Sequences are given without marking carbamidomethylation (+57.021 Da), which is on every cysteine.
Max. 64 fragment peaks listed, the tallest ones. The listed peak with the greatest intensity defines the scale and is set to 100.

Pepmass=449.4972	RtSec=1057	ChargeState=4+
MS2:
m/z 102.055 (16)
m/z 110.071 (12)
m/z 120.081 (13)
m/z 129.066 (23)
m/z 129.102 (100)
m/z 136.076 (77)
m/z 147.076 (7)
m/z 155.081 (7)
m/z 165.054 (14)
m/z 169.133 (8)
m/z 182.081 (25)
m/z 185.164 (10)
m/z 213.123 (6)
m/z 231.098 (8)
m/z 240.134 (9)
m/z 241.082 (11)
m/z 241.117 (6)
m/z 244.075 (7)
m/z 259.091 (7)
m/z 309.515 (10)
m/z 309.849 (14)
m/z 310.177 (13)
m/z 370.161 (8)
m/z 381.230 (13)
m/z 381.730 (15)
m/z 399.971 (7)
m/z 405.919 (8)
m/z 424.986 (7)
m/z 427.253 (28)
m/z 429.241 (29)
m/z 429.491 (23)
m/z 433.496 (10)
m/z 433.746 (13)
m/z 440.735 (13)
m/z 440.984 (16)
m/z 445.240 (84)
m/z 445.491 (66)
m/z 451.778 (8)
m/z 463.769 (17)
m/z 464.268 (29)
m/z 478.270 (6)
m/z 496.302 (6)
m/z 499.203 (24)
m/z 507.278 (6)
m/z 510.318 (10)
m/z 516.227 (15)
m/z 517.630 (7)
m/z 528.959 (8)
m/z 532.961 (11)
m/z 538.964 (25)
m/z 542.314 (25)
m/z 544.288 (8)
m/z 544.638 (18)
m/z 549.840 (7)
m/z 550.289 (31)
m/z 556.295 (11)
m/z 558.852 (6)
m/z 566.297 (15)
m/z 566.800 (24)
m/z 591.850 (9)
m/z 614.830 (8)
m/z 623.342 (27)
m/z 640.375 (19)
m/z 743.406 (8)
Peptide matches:
- KEEEPVKKIM(+15.99)EKKY 0.99
Modified residues: oxidation on M10 | Chemical formula: C80H135N19O25S | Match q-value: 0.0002 | Protein match: Heterogeneous nuclear ribonucleoprotein D0 (HNRNPD, Q14103) | Species: Homo sapiens | Observed mass: 1793.960 Da
Fragment annotation:
  445.240 prec-NH3^4
  136.076 Y immonium
  445.491 prec-NH3^4 M+1
  550.289 y4-NH3
  427.253 y10^3
  182.081 y1
  542.314 y8^2
  499.203 b4-NH3
  640.375 y10^2
  102.055 E immonium
  516.227 b4
  310.177 y2
  433.746 prec-CH4SO^4 M+1
  556.295 y13^3
  433.496 prec-CH4SO^4
  510.318 y8-CH4SO^2
  591.850 y9^2
  240.134 b2-H2O
  743.406 b12^2
  614.830 b10^2
  370.161 b3-NH3
  147.076 y2-NH3^2
  478.270 y7^2
  241.117 b2-NH3

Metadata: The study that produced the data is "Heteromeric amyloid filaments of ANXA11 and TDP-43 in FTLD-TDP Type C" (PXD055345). Source organism: Homo sapiens. Sample conditions: material: prefrontal cortex, sarkosyl-insoluble filament extract; clinical group: FTLD-TDP type C; extract: sarkosyl-insoluble, chymotrypsin digest; fraction: 3. The protease used was chymotrypsin. For these measurements the instrument was Q Exactive Plus and fragmentation was done by HCD.